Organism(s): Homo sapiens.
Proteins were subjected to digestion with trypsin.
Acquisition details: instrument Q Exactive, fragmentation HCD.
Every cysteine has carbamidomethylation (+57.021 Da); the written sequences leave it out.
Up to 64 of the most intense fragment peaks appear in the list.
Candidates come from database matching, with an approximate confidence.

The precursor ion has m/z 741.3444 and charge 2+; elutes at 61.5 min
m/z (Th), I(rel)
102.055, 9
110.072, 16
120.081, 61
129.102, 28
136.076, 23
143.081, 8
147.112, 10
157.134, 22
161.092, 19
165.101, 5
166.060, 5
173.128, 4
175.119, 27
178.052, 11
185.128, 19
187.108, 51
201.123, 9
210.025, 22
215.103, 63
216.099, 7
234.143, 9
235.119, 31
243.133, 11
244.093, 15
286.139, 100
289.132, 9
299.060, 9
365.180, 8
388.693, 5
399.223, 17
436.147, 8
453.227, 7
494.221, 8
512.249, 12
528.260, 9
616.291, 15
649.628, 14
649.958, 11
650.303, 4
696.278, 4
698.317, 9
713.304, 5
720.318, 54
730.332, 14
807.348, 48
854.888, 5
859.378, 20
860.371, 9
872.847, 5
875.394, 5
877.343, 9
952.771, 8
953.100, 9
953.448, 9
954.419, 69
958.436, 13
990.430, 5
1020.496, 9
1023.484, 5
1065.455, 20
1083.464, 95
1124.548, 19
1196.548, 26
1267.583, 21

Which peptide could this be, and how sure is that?
1. DVAIEFSPEEW[+31.9898]K: highly likely

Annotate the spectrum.
102.055  Imm-E
120.081  Imm-F
129.102  y1-H2O
147.112  y1
157.134  AI-CO internal
185.128  AI internal
187.108  a2
215.103  b2
243.133  IE internal
286.139  b3
365.180  y2
399.223  b4
494.221  y3
528.260  b5
720.318  y5
807.348  y6
954.419  y7
1065.455  y8-H2O
1083.464  y8
1196.548  y9
1267.583  y10

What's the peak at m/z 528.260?
m/z 528.260 is labelled b5, which refers to the first 5 residues (DVAIE), charge 1+.

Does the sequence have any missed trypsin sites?
Missed sites: 0.

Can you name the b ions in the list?
b2, b3, b4 and b5.